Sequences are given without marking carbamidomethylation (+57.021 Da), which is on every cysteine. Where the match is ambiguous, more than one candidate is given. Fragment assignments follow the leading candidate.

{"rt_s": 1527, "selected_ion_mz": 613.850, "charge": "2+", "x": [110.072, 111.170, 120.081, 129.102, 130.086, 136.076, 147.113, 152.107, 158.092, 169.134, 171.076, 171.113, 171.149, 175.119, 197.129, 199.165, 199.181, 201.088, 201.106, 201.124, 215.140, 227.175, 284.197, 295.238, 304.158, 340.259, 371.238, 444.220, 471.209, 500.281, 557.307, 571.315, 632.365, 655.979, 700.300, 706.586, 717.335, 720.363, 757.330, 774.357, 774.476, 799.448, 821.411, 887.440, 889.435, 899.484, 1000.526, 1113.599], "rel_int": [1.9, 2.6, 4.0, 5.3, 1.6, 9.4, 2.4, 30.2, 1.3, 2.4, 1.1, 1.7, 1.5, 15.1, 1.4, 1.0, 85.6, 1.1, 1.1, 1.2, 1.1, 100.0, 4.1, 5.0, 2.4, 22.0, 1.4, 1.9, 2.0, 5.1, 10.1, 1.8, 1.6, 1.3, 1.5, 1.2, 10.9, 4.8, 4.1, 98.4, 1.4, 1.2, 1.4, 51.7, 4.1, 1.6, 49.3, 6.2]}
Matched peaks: {"175.119": "y1", "304.158": "y2", "500.281": "y3", "557.307": "y4", "717.335": "y5", "774.357": "y6", "887.440": "y7", "444.220": "y7++", "1000.526": "y8", "1113.599": "y9", "227.175": "b2", "340.259": "b3", "158.092": "y1-NH3", "757.330": "y6-NH3", "199.181": "a2", "171.113": "int. IG", "284.197": "int. LIG"}
Assignment: ILLIGCGK(+68.03)ER
Est. probability: 0.99
Alternative assignments: none in contention
Modifications: crotonylation on K8 | Source protein: Cytosol aminopeptidase (pepA, P68768)

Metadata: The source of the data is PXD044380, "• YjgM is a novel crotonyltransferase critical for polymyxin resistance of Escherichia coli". The sample derives from Escherichia coli. Sample details: material: whole-cell protein; genotype: wild type; extract: crotonyl-lysine peptide enrichment. Digestion of the proteins employed trypsin. Mass spectrometer: Q Exactive. Fragmentation method: HCD.